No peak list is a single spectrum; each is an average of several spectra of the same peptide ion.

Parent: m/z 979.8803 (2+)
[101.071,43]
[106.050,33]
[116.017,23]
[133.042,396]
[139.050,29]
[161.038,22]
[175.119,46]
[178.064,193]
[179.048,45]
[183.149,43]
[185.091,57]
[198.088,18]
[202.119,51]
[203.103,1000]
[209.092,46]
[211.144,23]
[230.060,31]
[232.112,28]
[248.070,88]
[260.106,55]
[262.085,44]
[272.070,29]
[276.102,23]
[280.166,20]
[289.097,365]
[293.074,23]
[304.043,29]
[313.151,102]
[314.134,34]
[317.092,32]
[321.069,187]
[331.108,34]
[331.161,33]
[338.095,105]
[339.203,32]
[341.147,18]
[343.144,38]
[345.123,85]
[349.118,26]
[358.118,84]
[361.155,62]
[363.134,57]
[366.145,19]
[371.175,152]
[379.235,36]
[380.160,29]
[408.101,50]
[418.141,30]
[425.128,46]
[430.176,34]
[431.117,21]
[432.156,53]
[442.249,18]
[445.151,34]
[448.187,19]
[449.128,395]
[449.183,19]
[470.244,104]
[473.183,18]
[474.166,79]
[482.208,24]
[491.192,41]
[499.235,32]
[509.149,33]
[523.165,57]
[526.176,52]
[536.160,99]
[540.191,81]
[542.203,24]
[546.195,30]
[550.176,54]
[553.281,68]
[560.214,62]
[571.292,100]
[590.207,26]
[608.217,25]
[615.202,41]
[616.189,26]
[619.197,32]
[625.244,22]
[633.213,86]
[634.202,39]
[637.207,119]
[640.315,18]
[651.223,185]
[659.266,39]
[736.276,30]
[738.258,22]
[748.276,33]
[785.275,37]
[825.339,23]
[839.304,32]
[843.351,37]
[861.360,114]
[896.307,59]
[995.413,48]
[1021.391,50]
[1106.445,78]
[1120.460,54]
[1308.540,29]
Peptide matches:
- TTC(+57.02)C(+57.02)QPIC(+57.02)VTSC(+57.02)C(+57.02)QPS: 0.99
Modified residues: carbamidomethylation on C3, carbamidomethylation on C4, carbamidomethylation on C8, carbamidomethylation on C12 and carbamidomethylation on C13
Theoretical neutral mass: 1957.7461 Da
Protein: Keratin-associated protein 9-3 (KRTAP9-3, Q9BYQ3)
Taxon: Homo sapiens
Order not fixed by the main ion series: Q14-P15
Peaks accounted for:
mz,ion
101.071,immonium Q
106.050,y1
133.042,immonium C(cam)
185.091,b2-H2O
203.103,b2
313.151,y3-H2O
314.134,y3-NH3
331.108,internal-TSC(+57.02)-H2O
331.161,y3
339.203,internal-QPI
343.144,internal-C(+57.02)VT-H2O
345.123,b3-H2O
349.118,internal-TSC(+57.02)
361.155,internal-C(+57.02)VT
363.134,b3
371.175,internal-PIC(+57.02)
408.101,internal-SC(+57.02)C(+57.02)
448.187,internal-C(+57.02)VTS
449.128,internal-C(+57.02)C(+57.02)Q
470.244,internal-PIC(+57.02)V
473.183,y4-H2O
474.166,y4-NH3
491.192,y4
499.235,internal-C(+57.02)QPI
509.149,internal-TSC(+57.02)C(+57.02)
523.165,b4
536.160,internal-SC(+57.02)C(+57.02)Q
550.176,internal-TC(+57.02)C(+57.02)Q
571.292,internal-PIC(+57.02)VT
633.213,b5-H2O
634.202,b5-NH3
651.223,b5
738.258,y6
748.276,b6
839.304,y7
843.351,b7-H2O
861.360,b7
1021.391,b8
1120.460,b9
1308.540,b11

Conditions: The sample material stems from Homo sapiens. The experiment used HCD for fragmentation.